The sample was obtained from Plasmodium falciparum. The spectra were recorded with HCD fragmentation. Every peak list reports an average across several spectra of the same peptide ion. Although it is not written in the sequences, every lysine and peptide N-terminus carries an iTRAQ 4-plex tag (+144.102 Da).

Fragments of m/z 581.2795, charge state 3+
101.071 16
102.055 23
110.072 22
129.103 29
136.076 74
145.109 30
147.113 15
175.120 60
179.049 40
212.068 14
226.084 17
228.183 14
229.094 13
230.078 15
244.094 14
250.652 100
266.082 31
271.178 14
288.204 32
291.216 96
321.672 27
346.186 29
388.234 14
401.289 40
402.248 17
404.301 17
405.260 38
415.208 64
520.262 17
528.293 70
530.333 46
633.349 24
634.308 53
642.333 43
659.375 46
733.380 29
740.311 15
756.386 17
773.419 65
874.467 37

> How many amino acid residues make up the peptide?
13 residues long.

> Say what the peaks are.
175.120,y1 +R
288.204,y2 +I
401.289,y3 +I
530.333,y4 +E
659.375,y5 +E
773.419,y6 +N
874.467,y7 +T
346.186,b2 +SN
740.311,b5 +S[+79.9663]LN
271.178,y2-NH3
756.386,y6-NH3
415.208,b3-H3PO4
528.293,b4-H3PO4
642.333,b5-H3PO4
226.084,int. NE-H2O
244.094,int. NE
101.071,immonium Q
102.055,immonium E
145.109,whole tag

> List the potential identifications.
SNS[+79.9663]LNQTNEEIIR (confidence 0.95)